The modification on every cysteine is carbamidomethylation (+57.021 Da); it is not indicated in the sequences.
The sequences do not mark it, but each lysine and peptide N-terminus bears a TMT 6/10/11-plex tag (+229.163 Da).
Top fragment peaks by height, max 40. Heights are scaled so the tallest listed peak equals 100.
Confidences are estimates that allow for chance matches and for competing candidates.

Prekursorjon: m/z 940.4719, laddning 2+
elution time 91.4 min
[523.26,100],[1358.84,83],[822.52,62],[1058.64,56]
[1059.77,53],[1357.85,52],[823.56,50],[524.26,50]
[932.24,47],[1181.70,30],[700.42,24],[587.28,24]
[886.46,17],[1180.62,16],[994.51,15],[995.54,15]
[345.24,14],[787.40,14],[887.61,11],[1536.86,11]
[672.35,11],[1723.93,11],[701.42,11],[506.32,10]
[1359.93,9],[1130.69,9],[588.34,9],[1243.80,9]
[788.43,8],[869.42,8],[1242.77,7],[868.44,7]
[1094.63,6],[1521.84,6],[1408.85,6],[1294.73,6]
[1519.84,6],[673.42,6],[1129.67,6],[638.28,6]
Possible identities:
  DQNISVGDAIDYGQR [almost certain, 99%]
Modified residues: only the fixed ones; Molecular formula: C76[13C]4H127N22[15N]O29; Calculated mass: 1878.9275 Da; Matched intensity: 54%; Backbone bonds with an ion: 9 of 14; Source protein: Parkin coregulated protein (PAPYR_5638, A0ABQ8UMG7); Species: Paratrimastix pyriformis; Precursor neutral mass: 1878.929 Da
Interpreted peaks:
523.26  y4
822.52  y7
1058.64  b8
1357.85  b11
700.42  b4
587.28  b3
886.46  b6
1180.62  y11
994.51  y9
345.24  b1
787.40  b5
887.61  b6 isotope
672.35  a4
701.42  b4 isotope
506.32  y4-NH3
588.34  b3 isotope
788.43  b5 isotope
869.42  b6-NH3
1242.77  b10
868.44  b6-H2O
1129.67  b9
638.28  y5

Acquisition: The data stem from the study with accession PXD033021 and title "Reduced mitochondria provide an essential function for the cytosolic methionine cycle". Organism: Paratrimastix pyriformis. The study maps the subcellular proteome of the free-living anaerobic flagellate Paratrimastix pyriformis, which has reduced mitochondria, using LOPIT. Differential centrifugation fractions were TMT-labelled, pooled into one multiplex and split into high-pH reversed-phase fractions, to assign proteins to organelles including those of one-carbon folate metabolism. Conditions of this sample: material: cells; tmt channels: differential centrifugation subcellular fractions (LOPIT). The digesting enzyme was trypsin. Note that the data were acquired on Orbitrap Fusion with CID fragmentation. MS2 resolution: low (0.5 m/z tolerance).